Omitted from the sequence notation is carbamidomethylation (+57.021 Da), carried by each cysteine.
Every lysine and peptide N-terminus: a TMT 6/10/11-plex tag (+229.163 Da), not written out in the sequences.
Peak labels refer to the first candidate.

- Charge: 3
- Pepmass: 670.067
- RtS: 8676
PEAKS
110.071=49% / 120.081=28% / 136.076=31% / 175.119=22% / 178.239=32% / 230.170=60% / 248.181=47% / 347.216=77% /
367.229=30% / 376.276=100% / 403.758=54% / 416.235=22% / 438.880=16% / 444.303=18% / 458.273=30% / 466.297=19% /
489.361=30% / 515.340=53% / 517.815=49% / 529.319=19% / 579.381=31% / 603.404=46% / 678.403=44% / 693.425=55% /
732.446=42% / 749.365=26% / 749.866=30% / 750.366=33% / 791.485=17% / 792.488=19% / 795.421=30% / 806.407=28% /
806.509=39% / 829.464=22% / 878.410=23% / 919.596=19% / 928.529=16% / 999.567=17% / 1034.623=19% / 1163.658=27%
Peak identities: y1 at 376.276, y2 at 489.361, y3 at 603.404, y4 at 732.446, b1 at 367.229, b2 at 466.297, b3 at 579.381, b4 at 693.425, b4++ at 347.216, b5 at 806.509, b5++ at 403.758, b6 at 919.596, b7 at 1034.623, b7++ at 517.815, b8 at 1163.658, immonium H at 110.071, tag ion at 230.170
Rank 1: HVLNLLDEIENIK 0.99
Modifications: only the fixed ones; Formula: C85[13C]8H156N20[15N]2O26; Calculated mass: 2007.1770 Da; Explained intensity: 55%; Cleavages seen: 12 of 12; Protein match: Exocyst complex component Sec8 (EXOC4, A0ABI7WRG9); Protein's organism: Felis catus; Measured neutral mass: 2007.179 Da; Order not shown by the fragments: none

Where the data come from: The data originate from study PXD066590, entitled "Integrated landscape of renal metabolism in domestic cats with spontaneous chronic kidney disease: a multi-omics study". Origin (species): Felis catus. Experimental condition: material: kidney medulla. The protease used was trypsin. Mass spectrometer used: Orbitrap Fusion Lumos.